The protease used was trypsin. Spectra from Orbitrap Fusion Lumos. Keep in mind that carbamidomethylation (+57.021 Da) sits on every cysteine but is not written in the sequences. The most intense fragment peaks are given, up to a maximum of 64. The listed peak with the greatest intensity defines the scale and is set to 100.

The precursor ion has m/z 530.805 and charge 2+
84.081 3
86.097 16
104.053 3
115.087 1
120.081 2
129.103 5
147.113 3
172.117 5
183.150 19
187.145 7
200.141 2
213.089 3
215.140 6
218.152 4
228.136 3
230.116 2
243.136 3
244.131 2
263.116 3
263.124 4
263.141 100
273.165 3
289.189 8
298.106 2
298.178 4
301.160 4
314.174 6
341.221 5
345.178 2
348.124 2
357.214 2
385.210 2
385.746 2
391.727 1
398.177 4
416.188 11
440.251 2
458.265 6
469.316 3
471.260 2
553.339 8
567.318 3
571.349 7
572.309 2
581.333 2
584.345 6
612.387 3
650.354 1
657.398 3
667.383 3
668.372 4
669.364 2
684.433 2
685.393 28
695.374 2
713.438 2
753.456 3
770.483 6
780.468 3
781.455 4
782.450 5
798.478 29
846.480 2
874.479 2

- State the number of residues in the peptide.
  Peptide length = 9 residues.

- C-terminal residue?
  Phenylalanine (F)

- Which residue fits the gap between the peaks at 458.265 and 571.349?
  The gap is 113.084, which matches leucine or isoleucine (L/I), residue mass 113.084.

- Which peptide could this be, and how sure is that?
  LTDKINIPF (prob. 0.98)

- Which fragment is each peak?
  263.141 y2
846.480 y7
215.140 b2
458.265 b4
571.349 b5
685.393 b6
798.478 b7
440.251 b4-H2O
553.339 b5-H2O
667.383 b6-H2O
668.372 b6-NH3
780.468 b7-H2O
781.455 b7-NH3
187.145 a2
657.398 a6
770.483 a7
200.141 int IN-CO
228.136 int IN
244.131 int DK
341.221 int INI
345.178 int TDK
357.214 int DKI
469.316 int KINI
471.260 int DKIN
84.081 K-NH3 immonium
86.097 L/I immonium
120.081 F immonium

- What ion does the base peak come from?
  The peak at m/z 263.141 is the ion y2, which here means the last 2 residues (PF), charge 1+.

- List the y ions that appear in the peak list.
  y2 and y7.